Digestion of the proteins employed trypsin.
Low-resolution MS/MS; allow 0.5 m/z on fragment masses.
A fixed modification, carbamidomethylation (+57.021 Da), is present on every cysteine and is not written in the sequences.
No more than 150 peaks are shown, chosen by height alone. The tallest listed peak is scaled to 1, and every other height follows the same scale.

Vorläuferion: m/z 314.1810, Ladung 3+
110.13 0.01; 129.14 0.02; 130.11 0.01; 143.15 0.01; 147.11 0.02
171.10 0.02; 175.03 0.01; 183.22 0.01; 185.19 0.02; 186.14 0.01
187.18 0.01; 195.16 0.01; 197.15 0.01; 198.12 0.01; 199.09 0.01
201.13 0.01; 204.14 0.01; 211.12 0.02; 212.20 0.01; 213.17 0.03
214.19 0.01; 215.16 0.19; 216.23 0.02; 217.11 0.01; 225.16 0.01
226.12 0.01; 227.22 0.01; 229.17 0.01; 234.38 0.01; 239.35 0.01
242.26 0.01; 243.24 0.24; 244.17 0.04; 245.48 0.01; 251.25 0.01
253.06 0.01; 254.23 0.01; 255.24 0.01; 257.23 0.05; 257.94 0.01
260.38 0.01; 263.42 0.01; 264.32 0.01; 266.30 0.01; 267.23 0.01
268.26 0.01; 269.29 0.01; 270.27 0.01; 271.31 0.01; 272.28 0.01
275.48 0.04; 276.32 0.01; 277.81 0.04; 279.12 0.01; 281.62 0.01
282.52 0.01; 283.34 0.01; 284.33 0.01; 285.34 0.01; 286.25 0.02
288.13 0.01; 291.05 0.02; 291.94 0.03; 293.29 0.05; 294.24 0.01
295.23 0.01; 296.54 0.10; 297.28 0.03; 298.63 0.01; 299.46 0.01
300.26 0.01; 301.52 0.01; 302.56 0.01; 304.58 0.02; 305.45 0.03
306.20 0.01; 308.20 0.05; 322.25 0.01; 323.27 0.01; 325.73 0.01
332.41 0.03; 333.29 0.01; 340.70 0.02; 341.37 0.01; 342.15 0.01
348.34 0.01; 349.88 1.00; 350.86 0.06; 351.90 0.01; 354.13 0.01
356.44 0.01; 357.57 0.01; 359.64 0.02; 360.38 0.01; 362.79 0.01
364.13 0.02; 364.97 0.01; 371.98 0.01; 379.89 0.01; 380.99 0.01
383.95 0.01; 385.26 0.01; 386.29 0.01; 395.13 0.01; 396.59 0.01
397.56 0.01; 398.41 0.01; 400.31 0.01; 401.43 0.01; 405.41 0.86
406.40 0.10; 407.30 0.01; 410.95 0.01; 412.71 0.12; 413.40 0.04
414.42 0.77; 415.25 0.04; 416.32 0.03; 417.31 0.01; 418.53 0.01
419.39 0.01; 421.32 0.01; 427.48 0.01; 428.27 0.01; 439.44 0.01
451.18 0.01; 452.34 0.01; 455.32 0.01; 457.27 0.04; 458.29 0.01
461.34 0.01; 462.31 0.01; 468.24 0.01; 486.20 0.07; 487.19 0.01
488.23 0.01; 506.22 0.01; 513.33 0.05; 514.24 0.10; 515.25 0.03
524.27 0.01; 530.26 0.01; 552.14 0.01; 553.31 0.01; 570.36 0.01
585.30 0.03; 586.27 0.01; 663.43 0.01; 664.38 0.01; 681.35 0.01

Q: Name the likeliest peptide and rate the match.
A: IELVHAMK
Confidence: secure, 99%

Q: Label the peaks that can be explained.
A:
m/z 147.11: y1
m/z 486.20: y4
m/z 585.30: y5
m/z 293.29: y5^2
m/z 349.88: y6^2
m/z 414.42: y7^2
m/z 243.24: b2
m/z 296.54: b5^2
m/z 405.41: y7-18^2
m/z 215.16: a2
m/z 487.19: y4+i
m/z 586.27: y5+i

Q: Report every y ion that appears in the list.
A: y1, y4, y5, y6 and y7.

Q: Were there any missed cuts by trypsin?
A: Zero.

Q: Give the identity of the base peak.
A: It is y6^2 at m/z 349.88: the last 6 residues (LVHAMK), charge 2+.

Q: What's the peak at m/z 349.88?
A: m/z: 349.88 | Ion: y6^2 | Description: the last 6 residues (LVHAMK), charge 2+